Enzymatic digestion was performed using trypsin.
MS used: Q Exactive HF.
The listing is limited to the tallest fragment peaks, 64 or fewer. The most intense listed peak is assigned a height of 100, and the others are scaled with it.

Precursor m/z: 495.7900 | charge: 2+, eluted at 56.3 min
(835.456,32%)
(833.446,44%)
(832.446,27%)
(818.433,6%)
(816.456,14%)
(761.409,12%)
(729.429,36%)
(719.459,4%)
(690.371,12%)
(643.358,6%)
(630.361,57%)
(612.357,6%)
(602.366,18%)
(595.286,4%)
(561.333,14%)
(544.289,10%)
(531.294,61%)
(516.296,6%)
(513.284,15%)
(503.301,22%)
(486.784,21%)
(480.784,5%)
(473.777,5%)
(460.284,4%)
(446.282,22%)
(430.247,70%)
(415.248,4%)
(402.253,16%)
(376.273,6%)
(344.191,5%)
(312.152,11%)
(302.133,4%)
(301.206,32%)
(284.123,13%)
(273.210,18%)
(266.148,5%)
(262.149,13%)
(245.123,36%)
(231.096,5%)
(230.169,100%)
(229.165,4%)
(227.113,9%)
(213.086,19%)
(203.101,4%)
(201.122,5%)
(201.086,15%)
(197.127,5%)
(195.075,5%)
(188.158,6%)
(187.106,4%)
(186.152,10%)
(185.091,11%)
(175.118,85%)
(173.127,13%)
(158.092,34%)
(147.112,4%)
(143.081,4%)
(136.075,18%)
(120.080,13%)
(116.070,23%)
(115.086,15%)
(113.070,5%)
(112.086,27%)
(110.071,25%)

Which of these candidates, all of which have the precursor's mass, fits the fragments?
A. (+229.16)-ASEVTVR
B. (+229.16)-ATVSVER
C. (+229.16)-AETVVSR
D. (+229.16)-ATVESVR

C fits best. Tally of matched b and y ions: 4 for A, 5 for B, 11 for C and 6 for D.

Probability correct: 0.99
Matched peaks:
mz,ion
112.086,imm. R-NH3
158.092,y1-NH3
173.127,internal-TV-CO
175.118,y1
187.106,internal-VS
201.122,internal-TV
203.101,internal-ET-CO
213.086,internal-ET-H2O
230.169,tag ion
231.096,internal-ET
245.123,y2-NH3
262.149,y2
273.210,a1
301.206,b1
344.191,y3-NH3
402.253,a2
430.247,b2
460.284,y4
486.784,precursor-H2O^2+
503.301,a3
513.284,b3-H2O
531.294,b3
561.333,y5
602.366,a4
612.357,b4-H2O
630.361,b4
690.371,y6
729.429,b5
816.456,b6